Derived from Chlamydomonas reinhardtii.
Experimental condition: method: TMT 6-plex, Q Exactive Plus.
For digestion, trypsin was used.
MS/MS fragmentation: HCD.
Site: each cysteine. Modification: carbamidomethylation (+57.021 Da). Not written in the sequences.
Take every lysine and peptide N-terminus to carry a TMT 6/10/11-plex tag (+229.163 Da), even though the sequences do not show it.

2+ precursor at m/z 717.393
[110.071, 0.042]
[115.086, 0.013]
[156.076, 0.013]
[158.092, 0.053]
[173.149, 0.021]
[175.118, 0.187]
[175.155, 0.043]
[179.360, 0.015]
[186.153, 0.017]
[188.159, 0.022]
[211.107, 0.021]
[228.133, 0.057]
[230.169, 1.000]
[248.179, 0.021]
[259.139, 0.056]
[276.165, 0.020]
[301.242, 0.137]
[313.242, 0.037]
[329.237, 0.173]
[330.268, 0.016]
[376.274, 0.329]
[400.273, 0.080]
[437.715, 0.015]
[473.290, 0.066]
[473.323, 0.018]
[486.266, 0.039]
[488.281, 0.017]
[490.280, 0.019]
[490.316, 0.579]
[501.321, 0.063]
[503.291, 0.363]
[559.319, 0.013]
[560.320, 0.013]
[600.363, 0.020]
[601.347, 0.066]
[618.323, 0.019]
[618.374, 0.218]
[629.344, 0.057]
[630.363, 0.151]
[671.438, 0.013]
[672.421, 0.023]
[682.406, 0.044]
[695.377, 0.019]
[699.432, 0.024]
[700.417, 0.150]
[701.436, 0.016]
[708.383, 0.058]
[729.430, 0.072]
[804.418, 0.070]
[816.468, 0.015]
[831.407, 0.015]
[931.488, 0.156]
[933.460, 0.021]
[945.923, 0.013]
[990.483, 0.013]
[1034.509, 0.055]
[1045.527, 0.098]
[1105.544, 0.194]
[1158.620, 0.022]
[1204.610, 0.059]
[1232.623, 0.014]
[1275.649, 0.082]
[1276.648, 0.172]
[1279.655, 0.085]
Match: VATEVSDNLTR
Estimated confidence: 99%
Modifications: only the fixed ones
Chemical formula: C57[13C]4H105N16[15N]O22
Monoisotopic mass: 1432.7725 Da
Measured neutral mass: 1432.771 Da
Residues whose order the peaks leave open: none
Annotation:
y1: 175.12
y2: 276.17
y4: 503.29
y5: 618.32
y7: 804.42
y8: 933.46
y9: 1034.51
y10: 1105.54
b1: 329.24
b2: 400.27
b3: 501.32
b4: 630.36
b5: 729.43
b6: 816.47
b7: 931.49
b8: 1045.53
b9: 1158.62
y1-NH3: 158.09
y2-NH3: 259.14
y4-NH3: 486.27
a1: 301.24
a3: 473.32
a5: 701.44
precursor-H2O^2: 708.38
cleaved tag: 230.17